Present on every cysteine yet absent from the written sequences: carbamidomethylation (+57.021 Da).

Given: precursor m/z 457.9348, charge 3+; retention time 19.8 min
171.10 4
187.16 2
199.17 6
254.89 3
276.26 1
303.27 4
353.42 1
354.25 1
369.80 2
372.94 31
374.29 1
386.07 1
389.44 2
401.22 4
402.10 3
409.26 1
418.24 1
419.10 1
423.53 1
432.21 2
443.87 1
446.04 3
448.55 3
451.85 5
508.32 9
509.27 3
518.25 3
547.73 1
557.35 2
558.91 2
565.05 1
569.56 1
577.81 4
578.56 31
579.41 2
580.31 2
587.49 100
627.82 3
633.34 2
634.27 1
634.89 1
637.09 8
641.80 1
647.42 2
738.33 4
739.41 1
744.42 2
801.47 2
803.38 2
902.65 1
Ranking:
1. VVGTIVGNEVTKR - 99%
Elemental formula: C59H106N18O19; Theoretical neutral mass: 1370.7882 Da; Precursor error: -4.1 ppm; Intensity explained: 74%; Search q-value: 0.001; Neutral mass: 1370.783 Da
Ion assignments:
171.10 4 a2
187.16 2 unknown
199.17 6 b2
254.89 3 unknown
276.26 1 unknown
303.27 4 y2
353.42 1 unknown
354.25 1 unknown
369.80 2 unknown
372.94 31 y10³⁺
374.29 1 unknown
386.07 1 unknown
389.44 2 unknown
401.22 4 unknown
402.10 3 unknown
409.26 1 unknown
418.24 1 unknown
419.10 1 unknown
423.53 1 unknown
432.21 2 unknown
443.87 1 unknown
446.04 3 unknown
448.55 3 unknown
451.85 5 y8²⁺
508.32 9 y9²⁺
509.27 3 unknown
518.25 3 unknown
547.73 1 unknown
557.35 2 unknown
558.91 2 y10²⁺
565.05 1 unknown
569.56 1 unknown
577.81 4 unknown
578.56 31 y11-H2O²⁺
579.41 2 unknown
580.31 2 unknown
587.49 100 y11²⁺
627.82 3 y12-H2O²⁺
633.34 2 unknown
634.27 1 unknown
634.89 1 unknown
637.09 8 y12²⁺
641.80 1 unknown
647.42 2 unknown
738.33 4 unknown
739.41 1 unknown
744.42 2 unknown
801.47 2 unknown
803.38 2 unknown
902.65 1 unknown

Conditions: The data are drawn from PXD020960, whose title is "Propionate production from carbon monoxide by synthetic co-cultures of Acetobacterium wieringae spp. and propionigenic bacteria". The study covers Acetobacterium wieringae and Anaerotignum neopropionicum DSM 3847. The study asks how a synthetic co-culture of the carboxydotrophic acetogen Acetobacterium wieringae strain JM and the propionigenic Anaerotignum neopropionicum converts carbon monoxide into propionate. Co-cultures grown on CO with acetate were sampled for proteomics at the acetogenic phase (day 4) and at later propionigenic phases (days 11 and 15); gel lanes were cut into slices and measured separately. Cell pellets lysed in SDS buffer with sonication; 60 µg protein run shortly on SDS-PAGE, lane cut into four slices, reduced, alkylated, in-gel trypsin digested, C18 cleanup; nanoLC C18 reversed phase, LTQ-Orbitrap XL positive mode, data-dependent CID MS/MS, label-free quantitation. Sample details: strain: Acetobacterium wieringae strain JM + Anaerotignum neopropionicum DSM 3847; material: cell pellet; treatment: carbon monoxide with 20 mM acetate; medium: basal medium with 1 mM formate, 0.1 g/L yeast extract, 20 mM acetate, CO/N2/CO2 (50:30:20) headspace; time: day 15; extract: SDS lysate, in-gel trypsin digest; fraction: gel slice 1. Enzymatic digestion was performed using trypsin. Fragmentation was done with CID. Fragment masses are of low resolution, good to about 0.5 m/z.